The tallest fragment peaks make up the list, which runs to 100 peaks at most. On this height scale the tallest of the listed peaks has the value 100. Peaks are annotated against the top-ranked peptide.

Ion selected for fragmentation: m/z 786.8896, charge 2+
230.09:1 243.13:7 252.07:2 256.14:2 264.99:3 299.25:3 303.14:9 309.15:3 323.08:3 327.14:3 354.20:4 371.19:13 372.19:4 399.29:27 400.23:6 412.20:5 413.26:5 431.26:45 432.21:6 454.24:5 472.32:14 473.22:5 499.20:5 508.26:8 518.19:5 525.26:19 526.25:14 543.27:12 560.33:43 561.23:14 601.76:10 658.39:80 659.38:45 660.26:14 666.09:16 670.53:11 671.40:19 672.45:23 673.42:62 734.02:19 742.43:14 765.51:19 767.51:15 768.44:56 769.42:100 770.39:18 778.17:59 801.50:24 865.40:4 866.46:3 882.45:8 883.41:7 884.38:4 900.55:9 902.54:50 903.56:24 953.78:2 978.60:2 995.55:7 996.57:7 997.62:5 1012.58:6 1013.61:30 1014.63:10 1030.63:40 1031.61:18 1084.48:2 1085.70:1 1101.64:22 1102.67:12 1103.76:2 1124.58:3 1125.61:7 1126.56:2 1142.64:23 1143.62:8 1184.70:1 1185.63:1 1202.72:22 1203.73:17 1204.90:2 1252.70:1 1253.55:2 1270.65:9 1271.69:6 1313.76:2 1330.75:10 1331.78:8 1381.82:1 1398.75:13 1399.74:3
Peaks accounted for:
243.13	b2
303.14	y2
354.20	b3-NH3
371.19	b3
372.19	b3 iso1
431.26	y3
432.21	y3 iso1
454.24	b4-H2O
472.32	b4
473.22	b4 iso1
525.26	b5-H2O
543.27	b5
560.33	y4
561.23	y4 iso1
666.09	y11^2
671.40	b6
673.42	y5
778.17	prec-H2O^2
801.50	y6
882.45	b8-H2O
900.55	b8
902.54	y7
903.56	y7 iso1
995.55	b9-H2O
996.57	b9-NH3
997.62	b9-NH3 iso1
1012.58	y8-H2O
1013.61	b9
1014.63	b9 iso1
1030.63	y8
1031.61	y8 iso1
1101.64	y9
1102.67	y9 iso1
1124.58	b10-H2O
1125.61	b10-NH3
1126.56	b10-NH3 iso1
1142.64	b10
1143.62	b10 iso1
1184.70	y10-H2O
1185.63	y10-NH3
1202.72	y10
1203.73	y10 iso1
1252.70	b11-H2O
1253.55	b11-NH3
1270.65	b11
1271.69	b11 iso1
1313.76	y11-NH3
1330.75	y11
1331.78	y11 iso1
1398.75	b12
1399.74	b12 iso1
Candidate: [Carbamidomethyl]-GQQTAQTQLEQQR, 0.65; or anything else, 0.35

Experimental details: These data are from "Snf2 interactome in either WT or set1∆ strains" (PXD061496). Organism: Saccharomyces cerevisiae. The sample: material: Snf2-GFP affinity purification; extract: GFP nanobody pull-down, in-gel trypsin digest. Protease used: trypsin. Instrument used: Orbitrap Fusion. Fragment m/z values are accurate only to about 0.5.